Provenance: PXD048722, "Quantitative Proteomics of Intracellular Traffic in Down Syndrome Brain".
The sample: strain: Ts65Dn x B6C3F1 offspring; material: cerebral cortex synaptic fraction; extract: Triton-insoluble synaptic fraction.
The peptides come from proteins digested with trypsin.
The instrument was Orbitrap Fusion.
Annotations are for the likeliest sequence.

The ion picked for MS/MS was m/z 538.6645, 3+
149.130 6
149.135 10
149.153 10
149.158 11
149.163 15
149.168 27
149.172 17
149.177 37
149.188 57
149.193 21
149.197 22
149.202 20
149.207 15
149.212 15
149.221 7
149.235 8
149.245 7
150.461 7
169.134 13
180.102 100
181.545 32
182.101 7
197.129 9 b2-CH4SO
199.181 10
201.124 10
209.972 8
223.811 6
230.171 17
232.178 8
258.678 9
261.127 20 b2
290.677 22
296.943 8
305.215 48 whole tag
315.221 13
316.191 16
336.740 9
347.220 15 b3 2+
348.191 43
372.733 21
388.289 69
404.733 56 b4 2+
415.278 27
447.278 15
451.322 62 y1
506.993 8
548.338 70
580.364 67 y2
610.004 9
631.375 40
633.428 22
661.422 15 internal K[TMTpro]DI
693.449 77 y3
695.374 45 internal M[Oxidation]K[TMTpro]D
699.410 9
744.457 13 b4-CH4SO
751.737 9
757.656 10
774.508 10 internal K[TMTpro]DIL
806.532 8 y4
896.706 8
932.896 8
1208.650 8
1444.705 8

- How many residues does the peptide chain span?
  A total of 8 residues.

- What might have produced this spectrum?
  IM[Oxidation]K[TMTpro]DILEK[TMTpro]
Estimated confidence: very strong
Close rivals: none found

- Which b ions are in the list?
  b2, b3 and b4.

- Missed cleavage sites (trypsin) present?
  No cut occurred after K3, so the count is 1.